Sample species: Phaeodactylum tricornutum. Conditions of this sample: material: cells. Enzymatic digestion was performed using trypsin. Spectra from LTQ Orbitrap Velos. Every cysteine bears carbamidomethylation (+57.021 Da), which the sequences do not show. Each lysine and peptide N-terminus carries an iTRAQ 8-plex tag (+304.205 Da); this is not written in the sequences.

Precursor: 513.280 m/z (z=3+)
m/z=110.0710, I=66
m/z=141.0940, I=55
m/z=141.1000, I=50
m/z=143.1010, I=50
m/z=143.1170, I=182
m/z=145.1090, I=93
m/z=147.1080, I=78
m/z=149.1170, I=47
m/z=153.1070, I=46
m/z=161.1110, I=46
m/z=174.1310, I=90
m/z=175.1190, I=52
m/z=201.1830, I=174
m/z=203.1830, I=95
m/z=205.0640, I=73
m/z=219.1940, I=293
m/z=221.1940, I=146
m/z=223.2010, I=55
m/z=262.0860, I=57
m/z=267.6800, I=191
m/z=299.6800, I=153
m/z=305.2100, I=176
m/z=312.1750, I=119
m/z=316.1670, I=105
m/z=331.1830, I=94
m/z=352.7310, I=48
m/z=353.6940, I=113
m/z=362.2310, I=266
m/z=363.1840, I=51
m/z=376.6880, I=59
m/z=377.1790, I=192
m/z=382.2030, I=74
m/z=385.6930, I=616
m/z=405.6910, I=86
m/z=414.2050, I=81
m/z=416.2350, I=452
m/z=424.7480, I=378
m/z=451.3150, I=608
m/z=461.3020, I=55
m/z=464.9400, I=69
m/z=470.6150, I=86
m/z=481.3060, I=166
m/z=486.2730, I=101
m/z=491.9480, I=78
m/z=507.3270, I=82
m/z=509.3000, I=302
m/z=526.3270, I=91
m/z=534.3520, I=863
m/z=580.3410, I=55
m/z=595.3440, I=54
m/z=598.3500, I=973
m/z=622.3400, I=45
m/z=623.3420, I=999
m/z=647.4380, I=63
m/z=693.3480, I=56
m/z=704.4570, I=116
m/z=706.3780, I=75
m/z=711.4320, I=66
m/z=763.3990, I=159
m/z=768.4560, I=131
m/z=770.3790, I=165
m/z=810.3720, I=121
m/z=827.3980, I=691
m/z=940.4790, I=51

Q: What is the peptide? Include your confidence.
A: GFNM[Oxidation]GIM[Oxidation]K
Assignment confidence: 0.99

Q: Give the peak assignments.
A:
mz,ion
205.0640,int(M[Oxidation]G)
262.0860,int(NM[Oxidation])
267.6800,y2-64^2
299.6800,y2^2
305.2100,intact tag
362.2310,b1
451.3150,y1
481.3060,a2
491.9480,p-64^3
509.3000,b2
534.3520,y2-64
580.3410,y2-18
595.3440,a3
598.3500,y2
623.3420,b3
647.4380,y3-64
704.4570,y4-64
706.3780,b4-64
711.4320,y3
763.3990,b5-64
768.4560,y4
770.3790,b4
810.3720,b5-17
827.3980,b5
940.4790,b6

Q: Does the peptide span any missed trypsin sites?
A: Missed sites: 0.